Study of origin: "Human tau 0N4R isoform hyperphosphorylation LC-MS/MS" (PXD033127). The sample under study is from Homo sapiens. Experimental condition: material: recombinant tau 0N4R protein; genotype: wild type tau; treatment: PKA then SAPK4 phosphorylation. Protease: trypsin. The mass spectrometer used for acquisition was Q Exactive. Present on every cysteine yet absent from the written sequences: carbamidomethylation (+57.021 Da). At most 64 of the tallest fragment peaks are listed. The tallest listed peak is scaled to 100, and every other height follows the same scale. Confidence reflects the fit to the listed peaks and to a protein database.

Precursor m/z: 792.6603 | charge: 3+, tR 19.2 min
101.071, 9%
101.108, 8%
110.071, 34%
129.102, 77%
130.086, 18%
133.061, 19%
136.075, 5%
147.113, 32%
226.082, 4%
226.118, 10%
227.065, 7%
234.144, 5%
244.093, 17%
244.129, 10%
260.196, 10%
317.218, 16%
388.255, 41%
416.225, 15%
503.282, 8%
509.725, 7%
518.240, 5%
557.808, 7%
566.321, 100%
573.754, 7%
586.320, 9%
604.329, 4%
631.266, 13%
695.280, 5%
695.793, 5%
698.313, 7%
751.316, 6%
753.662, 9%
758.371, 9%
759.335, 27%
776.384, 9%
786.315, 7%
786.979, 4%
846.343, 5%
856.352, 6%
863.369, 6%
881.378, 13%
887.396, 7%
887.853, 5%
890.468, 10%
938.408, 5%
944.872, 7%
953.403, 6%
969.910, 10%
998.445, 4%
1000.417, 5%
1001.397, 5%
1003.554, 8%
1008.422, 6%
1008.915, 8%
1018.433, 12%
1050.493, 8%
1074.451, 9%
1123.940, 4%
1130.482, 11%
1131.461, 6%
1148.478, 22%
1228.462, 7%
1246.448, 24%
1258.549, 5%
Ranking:
* KDQGGYTMHQDQEGDT(+79.97)DAGLK at M+2 | 99%
Formula: C93H145N28O41PS
Share of listed intensity explained: 55%
Residues whose order the peaks leave open: K1-D2, Q3-G5, Y6-M8, Q12-E13, G14-T16
Marked peaks: 101.071 [imm(Q)], 101.108 [a1], 110.071 [imm(H)], 129.102 [y1-H2O], 130.086 [y1-NH3], 136.075 [imm(Y)], 147.113 [y1], 226.118 [b2-H2O], 244.093 [int. DQ], 244.129 [b2], 260.196 [y2], 317.218 [y3], 388.255 [y4], 503.282 [y5], 509.725 [b9²⁺], 573.754 [b10²⁺], 586.320 [y6-H3PO4], 631.266 [b11²⁺], 698.313 [y13-H3PO4²⁺], 758.371 [y8-H3PO4], 759.335 [precursor-H3PO4³⁺], 786.315 [precursor-NH3³⁺], 856.352 [y8], 863.369 [b8-H2O], 881.378 [b8], 944.872 [y16²⁺], 1018.433 [b9], 1074.451 [y20-H3PO4²⁺], 1228.462 [y11], 1258.549 [y12-H3PO4]